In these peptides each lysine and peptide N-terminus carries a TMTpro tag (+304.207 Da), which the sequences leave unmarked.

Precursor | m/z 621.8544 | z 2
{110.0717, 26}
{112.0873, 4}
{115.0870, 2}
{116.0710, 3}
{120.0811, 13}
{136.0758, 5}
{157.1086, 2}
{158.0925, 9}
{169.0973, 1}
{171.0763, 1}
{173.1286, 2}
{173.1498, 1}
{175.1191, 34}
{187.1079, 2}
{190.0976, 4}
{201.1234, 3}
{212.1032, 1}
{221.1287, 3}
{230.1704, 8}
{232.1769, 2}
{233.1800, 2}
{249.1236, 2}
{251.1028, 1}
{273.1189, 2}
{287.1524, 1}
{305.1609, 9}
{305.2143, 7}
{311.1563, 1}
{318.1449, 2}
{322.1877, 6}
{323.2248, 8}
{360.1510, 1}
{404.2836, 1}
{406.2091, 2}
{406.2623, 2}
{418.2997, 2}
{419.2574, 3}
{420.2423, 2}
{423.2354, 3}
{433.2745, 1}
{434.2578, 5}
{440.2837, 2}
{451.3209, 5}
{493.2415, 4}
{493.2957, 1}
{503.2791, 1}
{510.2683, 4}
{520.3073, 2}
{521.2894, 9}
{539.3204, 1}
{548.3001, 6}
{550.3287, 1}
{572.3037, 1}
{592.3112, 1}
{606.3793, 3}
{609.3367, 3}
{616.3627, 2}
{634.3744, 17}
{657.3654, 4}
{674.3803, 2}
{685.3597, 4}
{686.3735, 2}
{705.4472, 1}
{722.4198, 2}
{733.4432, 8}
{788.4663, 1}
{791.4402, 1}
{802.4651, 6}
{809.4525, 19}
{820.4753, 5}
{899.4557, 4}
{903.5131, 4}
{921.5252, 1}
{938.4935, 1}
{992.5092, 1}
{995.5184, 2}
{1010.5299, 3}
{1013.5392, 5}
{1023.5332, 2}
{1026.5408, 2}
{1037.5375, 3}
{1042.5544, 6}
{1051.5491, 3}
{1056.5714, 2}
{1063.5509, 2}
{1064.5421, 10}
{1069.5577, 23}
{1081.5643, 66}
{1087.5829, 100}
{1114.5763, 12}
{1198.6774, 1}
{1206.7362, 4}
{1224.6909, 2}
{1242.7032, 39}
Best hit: ESLVSTFR - 0.99
Bonds covered: 7 of 7
Observed mass: 1241.694 Da
Residues whose order the peaks leave open: none
Ions assigned:
175.1191 y1
322.1877 y2
423.2354 y3
510.2683 y4
609.3367 y5
722.4198 y6
809.4525 y7
434.2578 b1
521.2894 b2
634.3744 b3
733.4432 b4
820.4753 b5
921.5252 b6
157.1086 y1-H2O
158.0925 y1-NH3
305.1609 y2-NH3
406.2091 y3-NH3
493.2415 y4-NH3
592.3112 y5-NH3
791.4402 y7-H2O
503.2791 b2-H2O
616.3627 b3-H2O
802.4651 b5-H2O
903.5131 b6-H2O
406.2623 a1
493.2957 a2
606.3793 a3
705.4472 a4
1242.7032 p
112.0873 immonium R-NH3
120.0811 immonium F
305.2143 intact tag

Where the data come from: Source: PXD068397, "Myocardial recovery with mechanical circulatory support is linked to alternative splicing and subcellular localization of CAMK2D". The analysed material came from Homo sapiens. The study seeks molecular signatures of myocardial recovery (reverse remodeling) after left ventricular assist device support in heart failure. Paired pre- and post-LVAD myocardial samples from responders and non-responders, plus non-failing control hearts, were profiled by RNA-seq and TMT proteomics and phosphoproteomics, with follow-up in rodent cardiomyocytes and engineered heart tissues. Cleaved with trypsin. The measurements were made on Q Exactive HF-X. Where isotope peaks gave a fragment's charge, it was converted to its singly charged m/z.